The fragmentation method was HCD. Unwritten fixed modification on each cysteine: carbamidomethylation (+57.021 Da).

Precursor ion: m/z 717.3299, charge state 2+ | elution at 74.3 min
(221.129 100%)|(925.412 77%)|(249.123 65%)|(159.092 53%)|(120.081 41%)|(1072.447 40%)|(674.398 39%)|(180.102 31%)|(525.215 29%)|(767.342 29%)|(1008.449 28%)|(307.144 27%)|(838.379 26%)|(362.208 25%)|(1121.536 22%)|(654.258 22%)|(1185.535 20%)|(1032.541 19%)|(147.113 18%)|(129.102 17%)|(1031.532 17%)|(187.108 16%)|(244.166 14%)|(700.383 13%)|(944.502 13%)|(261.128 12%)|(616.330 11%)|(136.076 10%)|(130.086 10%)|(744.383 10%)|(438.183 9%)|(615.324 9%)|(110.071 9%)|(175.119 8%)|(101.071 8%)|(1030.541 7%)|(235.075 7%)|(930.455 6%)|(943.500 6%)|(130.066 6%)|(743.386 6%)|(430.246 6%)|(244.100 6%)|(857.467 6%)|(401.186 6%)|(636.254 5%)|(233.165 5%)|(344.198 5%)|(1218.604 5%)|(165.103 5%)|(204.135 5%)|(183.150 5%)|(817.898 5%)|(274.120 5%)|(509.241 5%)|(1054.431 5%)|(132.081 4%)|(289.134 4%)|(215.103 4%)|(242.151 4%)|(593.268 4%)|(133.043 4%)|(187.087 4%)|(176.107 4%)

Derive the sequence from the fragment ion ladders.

Charge 2+ and m/z 717.3299 put the neutral mass of the precursor at 1432.645 Da.

y series, read from the C-terminus, starting from water plus a proton (19.018):
y1 147.113: +128.095 = K
y2 307.144: +160.031 = C(+57.02)
y3 438.183: +131.039 = M
y4 525.215: +87.032 = S
y5 654.258: +129.043 = E
y6 767.342: +113.084 = L/I
y7 838.379: +71.037 = A
y8 925.412: +87.033 = S
y9 1072.447: +147.035 = M(+15.99)
y10 1185.535: +113.088 = L/I
The gap from the last y ion to the whole peptide (MH+) is 248.12, which corresponds to a gap that may be F + T (this step gives no order)

b ladder as read from the N-terminus, with a proton (1.007) as the base:
b2 249.123: +248.116 = a gap that may be F + T (this step gives no order)
b3 362.208: +113.085 = L/I
b4 509.241: +147.033 = M(+15.99)

Sequence with mass gaps: <248.116>LM[Oxidation]SALESMCK. L is written for L/I.

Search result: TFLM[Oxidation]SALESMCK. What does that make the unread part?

The gap of 248.116 is TF, calculated 248.116.
Whole peptide: calculated 1432.640 Da, measured 1432.645.

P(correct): 0.99
Fragment matches: 120.08 -> imm. F; 129.10 -> y1-H2O; 130.09 -> y1-NH3; 133.04 -> imm. C(cam); 147.11 -> y1; 221.13 -> a2; 235.08 -> int. M[Oxidation]S; 249.12 -> b2; 261.13 -> int. LM[Oxidation]; 289.13 -> y2-H2O; 307.14 -> y2; 344.20 -> b3-H2O; 362.21 -> b3; 438.18 -> y3; 509.24 -> b4; 525.22 -> y4; 593.27 -> y10²⁺; 636.25 -> y5-H2O; 654.26 -> y5; 767.34 -> y6; 838.38 -> y7; 925.41 -> y8; 1008.45 -> y9-CH4SO; 1054.43 -> y9-H2O; 1072.45 -> y9; 1121.54 -> y10-CH4SO; 1185.54 -> y10